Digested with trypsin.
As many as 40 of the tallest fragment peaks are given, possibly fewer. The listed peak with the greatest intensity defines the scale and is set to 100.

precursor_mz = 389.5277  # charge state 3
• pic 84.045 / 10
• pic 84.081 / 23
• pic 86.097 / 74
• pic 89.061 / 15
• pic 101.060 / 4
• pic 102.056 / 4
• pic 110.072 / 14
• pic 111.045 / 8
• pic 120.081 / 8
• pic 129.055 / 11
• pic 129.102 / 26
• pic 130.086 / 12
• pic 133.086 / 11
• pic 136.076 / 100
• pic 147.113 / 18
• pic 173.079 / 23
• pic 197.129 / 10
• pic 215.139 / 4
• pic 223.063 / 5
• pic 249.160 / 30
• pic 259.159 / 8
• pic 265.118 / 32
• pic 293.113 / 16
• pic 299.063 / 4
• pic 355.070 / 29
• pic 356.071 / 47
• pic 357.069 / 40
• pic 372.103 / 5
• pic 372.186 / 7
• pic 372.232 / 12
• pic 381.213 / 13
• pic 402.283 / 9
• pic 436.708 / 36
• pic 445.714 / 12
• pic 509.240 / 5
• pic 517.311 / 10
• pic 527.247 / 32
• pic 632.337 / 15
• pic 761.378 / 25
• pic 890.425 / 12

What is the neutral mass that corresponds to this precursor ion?
A neutral mass of 1165.561 Da follows from (m/z − 1.00728) × 3.

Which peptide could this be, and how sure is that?
#1 LYEEDDRVK (0.99)

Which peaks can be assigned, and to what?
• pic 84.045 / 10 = immonium E-H2O
• pic 84.081 / 23 = immonium K-NH3
• pic 86.097 / 74 = immonium L/I
• pic 89.061 / 15 = ?
• pic 101.060 / 4 = ?
• pic 102.056 / 4 = immonium E
• pic 110.072 / 14 = ?
• pic 111.045 / 8 = ?
• pic 120.081 / 8 = ?
• pic 129.055 / 11 = ?
• pic 129.102 / 26 = y1-H2O
• pic 130.086 / 12 = y1-NH3
• pic 133.086 / 11 = ?
• pic 136.076 / 100 = immonium Y
• pic 147.113 / 18 = y1
• pic 173.079 / 23 = ?
• pic 197.129 / 10 = ?
• pic 215.139 / 4 = ?
• pic 223.063 / 5 = ?
• pic 249.160 / 30 = a2
• pic 259.159 / 8 = y4 2+
• pic 265.118 / 32 = YE-CO internal
• pic 293.113 / 16 = YE internal
• pic 299.063 / 4 = ?
• pic 355.070 / 29 = ?
• pic 356.071 / 47 = ?
• pic 357.069 / 40 = ?
• pic 372.103 / 5 = ?
• pic 372.186 / 7 = y6-H2O 2+
• pic 372.232 / 12 = ?
• pic 381.213 / 13 = ?
• pic 402.283 / 9 = y3
• pic 436.708 / 36 = y7-H2O 2+
• pic 445.714 / 12 = y7 2+
• pic 509.240 / 5 = ?
• pic 517.311 / 10 = y4
• pic 527.247 / 32 = y8 2+
• pic 632.337 / 15 = y5
• pic 761.378 / 25 = y6
• pic 890.425 / 12 = y7

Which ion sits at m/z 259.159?
m/z 259.159, ion y4 2+, the last 4 residues (DRVK), charge 2+.